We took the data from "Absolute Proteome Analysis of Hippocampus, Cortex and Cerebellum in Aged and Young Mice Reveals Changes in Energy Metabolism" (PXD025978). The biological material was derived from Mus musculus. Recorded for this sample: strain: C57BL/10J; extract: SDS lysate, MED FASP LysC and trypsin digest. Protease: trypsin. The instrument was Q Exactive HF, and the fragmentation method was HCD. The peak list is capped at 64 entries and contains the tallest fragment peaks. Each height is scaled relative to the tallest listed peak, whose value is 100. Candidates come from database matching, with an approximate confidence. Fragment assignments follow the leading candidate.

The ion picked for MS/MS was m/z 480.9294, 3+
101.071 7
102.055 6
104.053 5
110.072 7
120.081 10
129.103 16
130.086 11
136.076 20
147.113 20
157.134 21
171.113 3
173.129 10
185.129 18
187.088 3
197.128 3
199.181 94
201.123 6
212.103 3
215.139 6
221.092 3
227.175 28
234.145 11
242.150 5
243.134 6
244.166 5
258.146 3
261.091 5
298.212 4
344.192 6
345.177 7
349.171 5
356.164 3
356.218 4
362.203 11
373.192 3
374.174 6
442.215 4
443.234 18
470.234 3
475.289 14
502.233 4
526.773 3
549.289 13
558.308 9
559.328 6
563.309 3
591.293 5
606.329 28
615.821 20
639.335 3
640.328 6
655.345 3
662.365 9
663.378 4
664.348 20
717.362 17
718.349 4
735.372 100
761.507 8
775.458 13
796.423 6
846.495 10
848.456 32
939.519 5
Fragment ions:
| m/z | ion |
|---|---|
| 147.113 | y1+ +K |
| 558.308 | y9++ |
| 615.821 | y10++ +D |
| 664.348 | y11++ +P |
| 443.234 | y11+++ |
| 526.773 | b9++ |
| 129.103 | y1-H2O+ |
| 130.086 | y1-NH3+ |
| 258.146 | y2-H2O+ |
| 655.345 | y11-H2O++ |
| 101.071 | Q immonium |
| 102.055 | E immonium |
Top candidate: IPDEELRQALEK (probable)
Elemental formula: C62H105N17O22
Share of listed intensity explained: 18%
Backbone bonds with an ion: 5 of 11
Observed mass: 1439.766 Da
Likely co-fragmented peptide: IALITVSDK, 2+, precursor 480.29. Ions: b2+ 185.129, b3+ 298.212, y3+ 349.171, y5+ 549.289, y7+ 775.458, y8+ 846.495